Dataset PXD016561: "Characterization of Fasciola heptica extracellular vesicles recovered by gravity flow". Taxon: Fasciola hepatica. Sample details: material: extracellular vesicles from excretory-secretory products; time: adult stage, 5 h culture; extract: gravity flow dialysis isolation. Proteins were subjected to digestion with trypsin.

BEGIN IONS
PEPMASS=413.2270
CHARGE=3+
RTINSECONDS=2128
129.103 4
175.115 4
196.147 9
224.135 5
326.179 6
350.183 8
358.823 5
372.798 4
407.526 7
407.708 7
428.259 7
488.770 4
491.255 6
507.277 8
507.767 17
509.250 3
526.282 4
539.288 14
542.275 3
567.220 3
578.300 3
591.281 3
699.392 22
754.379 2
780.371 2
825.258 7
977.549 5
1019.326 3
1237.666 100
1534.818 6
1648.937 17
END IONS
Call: (pyro)-QITVNDRPVGR 90%
Mods: cyclisation to pyroglutamate on the N-terminus; Elemental formula: C52H88N18O17; Explained intensity: 51%; Bonds covered: 3 of 10; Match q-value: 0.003; Precursor neutral mass: 1236.659 Da; Order not shown by the fragments: Q1-I2, T3-N5, D6-R7, P8-R11
Fragment matches: 428.259 (y4); 507.277 (y9 2+); 539.288 (b5); 699.392 (y6); 1237.666 (parent)